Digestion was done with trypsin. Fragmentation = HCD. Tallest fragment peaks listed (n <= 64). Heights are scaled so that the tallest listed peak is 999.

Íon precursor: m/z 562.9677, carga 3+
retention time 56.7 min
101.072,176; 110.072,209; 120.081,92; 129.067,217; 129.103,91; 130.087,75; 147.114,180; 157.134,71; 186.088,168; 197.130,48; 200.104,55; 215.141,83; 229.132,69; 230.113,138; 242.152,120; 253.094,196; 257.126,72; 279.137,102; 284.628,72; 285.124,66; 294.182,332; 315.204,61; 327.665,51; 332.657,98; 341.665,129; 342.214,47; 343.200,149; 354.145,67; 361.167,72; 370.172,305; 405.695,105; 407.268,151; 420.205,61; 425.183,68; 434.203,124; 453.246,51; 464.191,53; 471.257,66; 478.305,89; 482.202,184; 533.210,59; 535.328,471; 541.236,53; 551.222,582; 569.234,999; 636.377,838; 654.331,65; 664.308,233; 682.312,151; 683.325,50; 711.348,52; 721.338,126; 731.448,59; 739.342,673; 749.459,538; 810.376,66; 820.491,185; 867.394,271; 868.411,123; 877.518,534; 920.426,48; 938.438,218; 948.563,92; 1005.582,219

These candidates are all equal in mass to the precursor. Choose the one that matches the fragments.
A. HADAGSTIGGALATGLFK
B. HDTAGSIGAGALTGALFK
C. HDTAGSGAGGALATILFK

Candidate B, HDTAGSIGAGALTGALFK.

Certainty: high, 99%
Identified fragments: {"int AG-CO": 101.072, "imm. H": 110.072, "imm. F": 120.081, "int AG": 129.067, "y(1)-H2O": 129.103, "y(1)-NH3": 130.087, "y(1)": 147.114, "int GAG": 186.088, "int LT-H2O": 197.130, "int AGA": 200.104, "int LT": 215.141, "int TAG": 230.113, "int IGA": 242.152, "b(2)": 253.094, "int GAGA": 257.126, "b(6)^2": 285.124, "y(2)": 294.182, "b(7)-H2O^2": 332.657, "b(7)^2": 341.665, "int GALT": 343.200, "b(3)": 354.145, "b(8)-H2O^2": 361.167, "b(8)^2": 370.172, "b(9)^2": 405.695, "y(3)": 407.268, "b(4)": 425.183, "b(10)^2": 434.203, "b(5)-H2O": 464.191, "y(4)": 478.305, "b(5)": 482.202, "y(5)": 535.328, "a(6)": 541.236, "b(6)-H2O": 551.222, "b(6)": 569.234, "y(6)": 636.377, "b(7)-H2O": 664.308, "b(7)": 682.312, "a(8)": 711.348, "b(8)-H2O": 721.338, "y(7)-H2O": 731.448, "b(8)": 739.342, "y(7)": 749.459, "b(9)": 810.376, "y(8)": 820.491, "b(10)": 867.394, "y(9)": 877.518, "b(11)-H2O": 920.426, "b(11)": 938.438, "y(10)": 948.563, "y(11)": 1005.582}